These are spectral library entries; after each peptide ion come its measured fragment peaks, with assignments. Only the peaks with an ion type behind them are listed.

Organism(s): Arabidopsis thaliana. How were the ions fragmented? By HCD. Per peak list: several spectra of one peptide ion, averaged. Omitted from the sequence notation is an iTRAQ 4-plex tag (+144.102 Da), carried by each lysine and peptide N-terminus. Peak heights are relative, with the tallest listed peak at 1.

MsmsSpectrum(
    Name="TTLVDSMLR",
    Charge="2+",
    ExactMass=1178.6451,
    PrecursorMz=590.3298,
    data=[(104.053, 0.089, "imm. M"), (145.109, 0.454, "whole tag"), (157.109, 0.041, "y1-H2O+"), (158.092, 0.249, "y1-NH3+"), (175.119, 0.826, "y1+"), (187.144, 0.098, "int(TL-CO)"), (191.084, 0.071, "int(SM-CO)"), (215.139, 0.073, "int(TL)"), (218.162, 0.665, "a1+"), (219.080, 0.123, "int(SM)"), (246.157, 0.273, "b1+"), (271.177, 0.264, "y2-NH3+"), (284.124, 0.053, "int(VDS-H2O)"), (288.204, 0.071, "y2+"), (302.135, 0.073, "int(VDS)"), (316.096, 0.092, "int(DSM-H2O)"), (319.209, 0.037, "a2+"), (329.194, 0.106, "b2-H2O+"), (334.108, 0.050, "int(DSM)"), (347.205, 0.195, "b2+"), (402.217, 0.056, "y3-NH3+"), (432.294, 0.155, "a3+"), (442.276, 0.063, "b3-H2O+"), (460.289, 0.235, "b3+"), (488.264, 0.055, "y4-H2O+"), (489.247, 0.051, "y4-NH3+"), (506.275, 1.000, "y4+"), (559.354, 0.095, "b4+"), (604.274, 0.048, "y5-NH3+"), (621.303, 0.137, "y5+"), (674.384, 0.151, "b5+"), (720.371, 0.142, "y6+"), (743.406, 0.079, "b6-H2O+"), (761.410, 0.061, "b6+"), (833.455, 0.098, "y7+"), (934.503, 0.177, "y8+")]
)
Match confidence: very strong